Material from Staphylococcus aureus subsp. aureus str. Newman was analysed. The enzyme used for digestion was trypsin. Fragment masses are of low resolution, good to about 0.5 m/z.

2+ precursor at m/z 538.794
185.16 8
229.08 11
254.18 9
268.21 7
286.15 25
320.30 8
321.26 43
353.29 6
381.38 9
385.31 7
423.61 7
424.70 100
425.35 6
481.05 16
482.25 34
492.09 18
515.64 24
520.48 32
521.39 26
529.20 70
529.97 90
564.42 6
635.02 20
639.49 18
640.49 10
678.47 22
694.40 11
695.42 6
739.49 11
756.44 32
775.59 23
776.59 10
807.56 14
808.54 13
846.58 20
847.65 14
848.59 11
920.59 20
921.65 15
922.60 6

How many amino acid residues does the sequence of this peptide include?
Number of residues: 9.

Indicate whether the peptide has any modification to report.
Yep: a heavy SILAC label on K8 and a heavy SILAC label on R9.

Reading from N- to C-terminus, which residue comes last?
Arginine, written R.

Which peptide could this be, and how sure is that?
IDGLNQDK[Label:13C(6)15N(2)]R[Label:13C(6)15N(4)]
Assignment confidence: 99%

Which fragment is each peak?
185.16 (y1), 321.26 (y2), 564.42 (y4), 678.47 (y5), 848.59 (y7), 424.70 (y7²⁺), 482.25 (y8²⁺), 229.08 (b2), 286.15 (b3), 756.44 (b7), 268.21 (b3-H2O), 381.38 (b4-H2O), 739.49 (b7-NH3), 529.97 (precursor-H2O²⁺)

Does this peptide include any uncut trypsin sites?
No.